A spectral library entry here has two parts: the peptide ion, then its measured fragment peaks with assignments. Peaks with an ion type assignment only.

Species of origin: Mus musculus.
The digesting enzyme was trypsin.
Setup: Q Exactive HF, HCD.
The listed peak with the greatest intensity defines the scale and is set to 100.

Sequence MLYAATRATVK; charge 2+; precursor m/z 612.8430
980.5531 (100) "y9+"
217.1368 (98) "a2+"
147.1128 (63) "y1+"
129.1023 (56) "y1-H2O+"
490.7808 (54) "y9++"
817.4895 (53) "y8+"
245.1321 (45) "b2+"
136.0757 (39) "Imm-Y"
130.0864 (37) "y1-NH3+"
746.4541 (30) "y7+"
104.0532 (27) "Imm-M"
547.3231 (19) "y10++"
1078.5718 (15) "b10+"
408.1959 (15) "b3+"
1093.6439 (12) "y10+"
604.3295 (12) "precursor-NH3++"
Match probability: 99%